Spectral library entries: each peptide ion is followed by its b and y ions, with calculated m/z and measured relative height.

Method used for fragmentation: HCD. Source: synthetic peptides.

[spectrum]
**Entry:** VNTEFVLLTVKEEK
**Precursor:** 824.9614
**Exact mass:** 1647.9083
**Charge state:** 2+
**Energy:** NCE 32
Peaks
147.113 [29.00] [y1]
214.119 [58.98] [b2]
276.155 [18.99] [y2]
315.166 [37.99] [b3]
405.198 [11.00] [y3]
444.209 [17.00] [b4]
533.293 [56.98] [y4]
591.277 [17.00] [b5]
603.361 [8.00] [y10++]
632.361 [29.00] [y5]
690.346 [8.00] [b6]
718.406 [17.00] [y12++]
733.409 [58.01] [y6]
775.427 [8.00] [y13++]
846.493 [73.00] [y7]
959.577 [100.00] [y8]
1058.646 [64.01] [y9]
1205.714 [68.99] [y10]
1334.757 [26.00] [y11]
1373.767 [7.00] [b12]
1435.804 [27.00] [y12]
1502.810 [7.00] [b13]

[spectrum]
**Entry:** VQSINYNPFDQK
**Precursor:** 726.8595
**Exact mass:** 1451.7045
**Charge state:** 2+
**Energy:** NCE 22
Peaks
147.113 [6.00] [y1]
228.134 [100.00] [b2]
275.171 [17.00] [y2]
315.166 [28.00] [b3]
390.198 [10.00] [y3]
428.250 [8.00] [b4]
513.238 [1.00] [y8++]
537.267 [3.00] [y4]
542.293 [7.00] [b5]
613.296 [5.00] [y10++]
634.320 [46.00] [y5]
677.325 [16.00] [y11++]
705.357 [8.00] [b6]
748.362 [33.01] [y6]
819.400 [9.00] [b7]
911.426 [18.01] [y7]
1025.469 [38.99] [y8]
1063.521 [2.00] [b9]
1138.553 [13.00] [y9]
1178.548 [5.00] [b10]
1225.585 [83.01] [y10]
1306.606 [1.00] [b11]

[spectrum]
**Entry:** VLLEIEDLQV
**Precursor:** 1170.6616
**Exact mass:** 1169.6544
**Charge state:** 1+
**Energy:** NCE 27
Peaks
213.160 [13.00] [b2]
246.145 [6.00] [y2]
326.244 [17.00] [b3]
455.286 [73.00] [b4]
568.370 [38.99] [b5]
603.298 [5.00] [y5]
697.413 [17.00] [b6]
812.440 [100.00] [b7]
925.524 [38.99] [b8]
1053.583 [16.00] [b9]

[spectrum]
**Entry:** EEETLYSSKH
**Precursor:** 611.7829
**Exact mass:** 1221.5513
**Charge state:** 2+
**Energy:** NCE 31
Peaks
156.077 [98.00] [y1]
259.092 [32.01] [b2]
284.172 [11.00] [y2]
367.695 [3.00] [y6++]
371.204 [17.00] [y3]
388.135 [10.00] [b3]
418.219 [14.00] [y7++]
458.236 [54.00] [y4]
482.740 [12.00] [y8++]
489.183 [10.00] [b4]
534.248 [3.00] [b9++]
547.262 [7.00] [y9++]
602.267 [7.00] [b5]
621.299 [100.00] [y5]
734.383 [41.99] [y6]
835.431 [37.99] [y7]
964.473 [29.00] [y8]